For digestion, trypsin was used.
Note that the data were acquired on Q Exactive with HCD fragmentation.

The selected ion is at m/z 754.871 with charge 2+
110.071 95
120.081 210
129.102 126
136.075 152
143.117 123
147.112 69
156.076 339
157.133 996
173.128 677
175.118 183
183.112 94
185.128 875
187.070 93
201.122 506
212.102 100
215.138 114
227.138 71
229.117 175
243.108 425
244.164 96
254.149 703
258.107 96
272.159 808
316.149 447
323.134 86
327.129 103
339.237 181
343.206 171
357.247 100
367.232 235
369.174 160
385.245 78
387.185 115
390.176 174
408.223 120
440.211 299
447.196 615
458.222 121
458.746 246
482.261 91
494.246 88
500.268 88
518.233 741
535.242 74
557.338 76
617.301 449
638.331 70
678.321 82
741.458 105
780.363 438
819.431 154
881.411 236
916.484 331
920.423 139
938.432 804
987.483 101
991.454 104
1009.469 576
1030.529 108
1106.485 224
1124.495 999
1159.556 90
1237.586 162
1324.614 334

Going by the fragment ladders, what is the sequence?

The neutral mass calculated from the precursor m/z 754.871 and charge 2+ is 1507.727 Da.

In the y series, reading runs from the C-terminus and begins at water plus a proton (19.018):
y1 156.076: +137.058 = H
y2 243.108: +87.032 = S
y3 390.176: +147.068 = F
y4 447.196: +57.020 = G
y5 518.233: +71.037 = A
y6 617.301: +99.068 = V
y7 780.363: +163.062 = Y
y8 881.411: +101.048 = T
y9 938.432: +57.021 = G
y10 1009.469: +71.037 = A
y11 1124.495: +115.026 = D
y12 1237.586: +113.091 = L/I
y13 1324.614: +87.028 = S
Delta mass, final y ion to intact peptide (MH+): 184.12 = a gap that could be A + L/I

b series read N-terminus first; origin at a proton (1.007):
b2 185.128: +184.121 = a gap that could be A + L/I
b3 272.159: +87.031 = S
b4 385.245: +113.086 = L/I
b5 500.268: +115.023 = D

Sequence with mass gaps: (184.121 Da)SLDAGTYVAGFSH. I and L are not distinguished.

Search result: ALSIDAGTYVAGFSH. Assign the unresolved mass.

- AL: calculated 184.121, observed 184.121
Total: 1507.731 Da calculated, 1507.727 Da from the precursor.

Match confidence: 99%
Marked peaks: [(110.071, "Imm-H"), (120.081, "Imm-F"), (136.075, "Imm-Y"), (156.076, "y(1)"), (157.133, "a(2)"), (173.128, "internal-LS-CO"), (183.112, "internal-LS-H2O"), (185.128, "b(2)"), (187.070, "internal-DA"), (201.122, "internal-LS"), (229.117, "internal-ID"), (243.108, "y(2)"), (244.164, "a(3)"), (254.149, "b(3)-H2O"), (272.159, "b(3)"), (316.149, "internal-SID"), (357.247, "a(4)"), (367.232, "b(4)-H2O"), (385.245, "b(4)"), (387.185, "internal-SIDA"), (390.176, "y(3)"), (447.196, "y(4)"), (482.261, "b(5)-H2O"), (500.268, "b(5)"), (518.233, "y(5)"), (617.301, "y(6)"), (780.363, "y(7)"), (881.411, "y(8)"), (920.423, "y(9)-H2O"), (938.432, "y(9)"), (991.454, "y(10)-H2O"), (1009.469, "y(10)"), (1106.485, "y(11)-H2O"), (1124.495, "y(11)"), (1237.586, "y(12)"), (1324.614, "y(13)")]